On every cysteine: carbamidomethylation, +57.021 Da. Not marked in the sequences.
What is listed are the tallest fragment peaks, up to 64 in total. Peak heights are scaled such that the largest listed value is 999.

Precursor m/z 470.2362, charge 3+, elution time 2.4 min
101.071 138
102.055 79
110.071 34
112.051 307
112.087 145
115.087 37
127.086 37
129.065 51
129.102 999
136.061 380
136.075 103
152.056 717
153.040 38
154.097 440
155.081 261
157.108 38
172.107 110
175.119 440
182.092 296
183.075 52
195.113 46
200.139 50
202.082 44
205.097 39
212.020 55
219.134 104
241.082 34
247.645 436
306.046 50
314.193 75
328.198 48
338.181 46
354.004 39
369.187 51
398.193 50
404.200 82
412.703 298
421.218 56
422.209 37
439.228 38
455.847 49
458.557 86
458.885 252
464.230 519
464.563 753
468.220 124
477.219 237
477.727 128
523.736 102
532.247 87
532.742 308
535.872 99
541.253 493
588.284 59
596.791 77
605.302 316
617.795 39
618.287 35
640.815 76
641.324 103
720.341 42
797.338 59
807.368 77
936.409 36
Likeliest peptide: QAKQESNEYRR
Probability correct: 99%
Other possibilities: none
Mods: none
Molecular formula: C57H93N21O21
Monoisotopic mass: 1407.6855 Da
Mass error: +0.9 ppm
Intensity explained: 53%
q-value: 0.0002
Organism: Mus musculus
Order taken from the database: N7-E8, Y9-R10
Assignments:
mz,ion
464.563,parent-NH3^3
464.230,parent-H2O^3
541.253,y8^2
175.119,y1
247.645,y3^2
605.302,y9^2
532.742,y8-NH3^2
412.703,y6^2
182.092,b2-H2O
477.219,y7^2
112.087,immonium R-NH3
101.071,a1
468.220,y7-H2O^2
172.107,a2
136.075,immonium Y
532.247,y8-H2O^2
102.055,immonium E
807.368,y6-NH3
596.791,y9-NH3^2
640.815,y10^2
314.193,y2-NH3
183.075,b2-NH3
369.187,y5^2
200.139,internal-AK
328.198,b3
202.082,internal-SN
720.341,y5-NH3
617.795,b10^2
439.228,b4-NH3
157.108,y1-H2O
936.409,y7-NH3

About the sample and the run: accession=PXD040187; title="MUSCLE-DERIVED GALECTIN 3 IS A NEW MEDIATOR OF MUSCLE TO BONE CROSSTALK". Species: Mus musculus. Proteolysis was carried out with trypsin. MS/MS acquired on Q Exactive.